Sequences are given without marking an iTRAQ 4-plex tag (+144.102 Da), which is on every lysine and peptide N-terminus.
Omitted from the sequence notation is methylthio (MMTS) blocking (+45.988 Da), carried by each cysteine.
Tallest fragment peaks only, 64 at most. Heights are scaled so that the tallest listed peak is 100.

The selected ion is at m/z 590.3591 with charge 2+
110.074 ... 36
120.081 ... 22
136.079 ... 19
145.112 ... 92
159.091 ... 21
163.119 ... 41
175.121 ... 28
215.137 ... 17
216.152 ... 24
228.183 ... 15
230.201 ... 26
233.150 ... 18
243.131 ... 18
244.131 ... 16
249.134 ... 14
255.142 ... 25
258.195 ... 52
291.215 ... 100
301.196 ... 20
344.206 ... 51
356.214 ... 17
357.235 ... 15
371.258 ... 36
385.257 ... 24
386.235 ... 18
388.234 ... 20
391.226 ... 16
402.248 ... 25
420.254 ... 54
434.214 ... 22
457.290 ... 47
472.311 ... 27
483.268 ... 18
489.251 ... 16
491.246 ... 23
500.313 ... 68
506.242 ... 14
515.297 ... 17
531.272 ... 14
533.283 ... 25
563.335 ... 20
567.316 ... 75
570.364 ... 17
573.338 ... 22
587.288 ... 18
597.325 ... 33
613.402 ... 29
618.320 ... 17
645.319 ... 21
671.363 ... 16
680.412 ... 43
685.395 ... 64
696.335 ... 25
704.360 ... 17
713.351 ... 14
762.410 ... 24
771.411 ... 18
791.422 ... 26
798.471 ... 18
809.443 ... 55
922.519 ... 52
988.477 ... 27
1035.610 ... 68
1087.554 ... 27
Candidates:
#1 LIEIFEK: 99%
Formula: C51[13C]6H94N10[15N]2O14
Calculated monoisotopic mass: 1178.7154 Da
Mass error: -10.0 ppm
Matched intensity: 34%
Bond coverage: 6 of 6
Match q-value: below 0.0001
Precursor neutral mass: 1178.704 Da
Matched peaks:
y1 291.22
y3 567.32
b3 500.31
y5 809.44
y2 420.25
b1 258.20
y6 922.52
y4 680.41
b4 613.40
a1 230.20
y5-H2O 791.42
y2-H2O 402.25
immonium F 120.08
IEI internal 356.21

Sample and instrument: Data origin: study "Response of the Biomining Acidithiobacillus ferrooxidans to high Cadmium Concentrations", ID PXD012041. The material is from Acidithiobacillus ferrooxidans ATCC 53993. The study asks how the biomining acidophile Acidithiobacillus ferrooxidans ATCC 53993 copes with high cadmium concentrations. Cells grown without cadmium, cells adapted to 100 mM CdSO4 and cells given a 60 min shock in 75 mM CdSO4 were compared by iTRAQ 4-plex quantitative proteomics. The three labelled samples were pooled into one mix, which was injected three times as technical replicates. Cells washed, sonicated; proteins precipitated, reduced (TCEP), alkylated (MMTS), trypsin-digested, iTRAQ 4-plex labelled (114 control, 115 adapted 100 mM CdSO4, 116 75 mM CdSO4 shock), pooled; nanoLC C18 250 min gradient, TripleTOF 5600 IDA. Recorded for this sample: strain: ATCC 53993; material: cells; itraq mix: control (114), adapted to 100 mM CdSO4 (115), 60 min shock in 75 mM CdSO4 (116). The peptides come from proteins digested with trypsin. Mass spectrometer: TripleTOF 5600.